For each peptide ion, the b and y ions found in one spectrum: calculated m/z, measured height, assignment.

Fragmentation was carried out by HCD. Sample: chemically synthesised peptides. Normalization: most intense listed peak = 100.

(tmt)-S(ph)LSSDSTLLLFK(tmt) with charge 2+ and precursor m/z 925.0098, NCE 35
```text
376.28 <95> y1
397.17 <42> b1
510.25 <3> b2
523.34 <100> y2
597.28 <3> b3
636.43 <72> y3
684.32 <1> b4
749.51 <38> y4
799.34 <23> b5
862.60 <20> y5
886.38 <1> b6
963.64 <12> y6
1050.68 <41> y7
1100.51 <4> b8
1165.70 <7> y8
1213.59 <7> b9
1252.73 <11> y9
1326.68 <4> b10
1339.77 <17> y10
1452.85 <12> y11
1473.74 <2> b11
```

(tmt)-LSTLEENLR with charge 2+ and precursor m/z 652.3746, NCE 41
```text
175.12 <100> y1
266.15 <3> y4(2+)
288.20 <18> y2
343.25 <41> b1
402.25 <40> y3
430.29 <30> b2
531.33 <52> b3
644.42 <53> b4
660.33 <9> y5
773.46 <67> b5
902.50 <40> b6
961.49 <43> y8
1016.55 <21> b7
```

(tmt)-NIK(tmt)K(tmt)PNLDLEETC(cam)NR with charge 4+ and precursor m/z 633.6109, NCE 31
```text
175.12 <5> y1
391.28 <7> b4(3+)
461.64 <5> b6(3+)
499.34 <7> b7(3+)
537.68 <100> b8(3+)
550.24 <7> y4
575.37 <12> b9(3+)
618.39 <17> b10(3+)
661.40 <17> b11(3+)
679.28 <7> y5
695.08 <7> b12(3+)
748.43 <2> b13(3+)
786.44 <7> b14(3+)
806.01 <2> b8(2+)
808.33 <7> y6
921.41 <29> y7
1036.44 <5> y8
1360.62 <2> y11
```

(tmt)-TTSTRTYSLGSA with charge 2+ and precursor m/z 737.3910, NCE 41
```text
177.09 <93> y2
234.11 <50> y3
331.22 <100> b1
347.19 <11> y4
432.27 <50> b2
439.25 <23> b6(2+)
519.30 <70> b3
520.78 <21> b7(2+)
564.30 <88> b8(2+)
620.35 <66> b4
620.84 <29> b9(2+)
649.35 <66> b10(2+)
692.87 <86> b11(2+)
854.44 <27> y8
955.48 <27> y9
1042.52 <39> y10
1127.59 <20> b8
1143.56 <93> y11
```

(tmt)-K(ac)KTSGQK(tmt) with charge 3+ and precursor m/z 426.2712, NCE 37
```text
264.69 <5> b2(2+)
315.21 <21> b3(2+)
358.73 <4> b4(2+)
376.28 <100> y1
400.28 <25> b1
439.27 <3> y6(2+)
451.27 <4> b6(2+)
504.33 <22> y2
528.37 <28> b2
561.36 <53> y3
629.42 <4> b3
648.39 <28> y4
749.44 <8> y5
773.47 <3> b5
```

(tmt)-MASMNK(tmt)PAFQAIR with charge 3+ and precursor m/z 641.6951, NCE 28
```text
175.12 <66> y1
288.20 <3> y2
359.24 <3> y3
361.21 <18> b1
401.73 <2> y7(2+)
432.25 <9> b2
519.28 <6> b3
561.31 <100> b6(2+)
580.36 <9> y8(2+)
609.84 <3> b7(2+)
634.37 <3> y5
637.38 <17> y9(2+)
645.36 <17> b8(2+)
650.32 <5> b4
702.90 <6> y10(2+)
705.40 <5> y6
718.89 <15> b9(2+)
746.42 <12> y11(2+)
764.36 <5> b5
781.94 <25> y12(2+)
782.92 <23> b10(2+)
802.46 <31> y7
818.44 <43> b11(2+)
874.98 <37> b12(2+)
```

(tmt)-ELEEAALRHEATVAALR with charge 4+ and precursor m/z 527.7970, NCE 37
```text
175.12 <27> y1
215.64 <1> y4(2+)
288.20 <9> y2
359.21 <13> b1
359.24 <18> y3
375.22 <5> y10(3+)
426.90 <6> b9(3+)
430.28 <100> y4
469.92 <22> b10(3+)
472.30 <40> b2
484.27 <4> y9(2+)
493.60 <33> b11(3+)
503.28 <1> y14(3+)
529.35 <36> y5
562.32 <8> y10(2+)
571.32 <29> b8(2+)
601.34 <47> b3
618.86 <18> y11(2+)
630.39 <32> y6
639.85 <39> b9(2+)
654.38 <41> y12(2+)
689.90 <31> y13(2+)
701.43 <11> y7
704.38 <23> b10(2+)
730.38 <34> b4
739.89 <17> b11(2+)
754.42 <14> y14(2+)
790.42 <15> b12(2+)
801.42 <9> b5
818.94 <2> y15(2+)
830.47 <3> y8
839.95 <1> b13(2+)
872.46 <4> b6
875.48 <2> y16(2+)
967.53 <3> y9
```

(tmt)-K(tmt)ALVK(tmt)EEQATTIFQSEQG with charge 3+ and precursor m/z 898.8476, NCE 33
```text
204.10 <46> y2
294.22 <3> b1(2+)
329.74 <2> b2(2+)
333.14 <5> y3
386.28 <5> b3(2+)
420.17 <9> y4
435.81 <2> b4(2+)
548.23 <5> y5
587.43 <13> b1
614.44 <8> b5(2+)
678.96 <14> b6(2+)
695.30 <4> y6
743.48 <18> b7(2+)
771.55 <4> b3
807.51 <31> b8(2+)
843.03 <41> b9(2+)
870.62 <6> b4
893.56 <53> b10(2+)
944.08 <100> b11(2+)
1000.62 <70> b12(2+)
1074.16 <53> b13(2+)
1138.19 <31> b14(2+)
1181.70 <8> b15(2+)
1246.22 <11> b16(2+)
```

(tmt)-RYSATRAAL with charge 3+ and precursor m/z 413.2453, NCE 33
```text
132.10 <82> y1
193.64 <54> b1(2+)
203.14 <26> y2
275.17 <12> b2(2+)
318.69 <9> b3(2+)
354.21 <9> b4(2+)
386.27 <7> b1
404.73 <30> b5(2+)
430.28 <12> y4
531.32 <100> y5
602.36 <47> y6
689.39 <32> y7
852.46 <11> y8
```

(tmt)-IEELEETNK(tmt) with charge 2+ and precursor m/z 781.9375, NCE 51
```text
343.25 <79> b1
376.28 <21> y1
472.30 <100> b2
490.32 <10> y2
591.37 <5> y3
601.34 <66> b3
714.42 <12> b4
720.41 <1> y4
843.47 <7> b5
```

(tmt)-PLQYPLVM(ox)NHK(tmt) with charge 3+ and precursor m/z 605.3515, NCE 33
```text
257.17 <26> y2(2+)
314.19 <17> y3(2+)
376.28 <56> y1
387.71 <20> y4(2+)
437.24 <16> y5(2+)
440.31 <13> b2
513.33 <39> y2
542.31 <16> y7(2+)
568.37 <68> b3
623.84 <2> y8(2+)
627.38 <38> y3
687.87 <4> y9(2+)
719.89 <2> b10(2+)
731.43 <100> b4
774.41 <17> y4
828.48 <5> b5
873.48 <7> y5
941.57 <45> b6
986.57 <2> y6
1040.63 <17> b7
1083.62 <4> y7
1187.67 <2> b8
```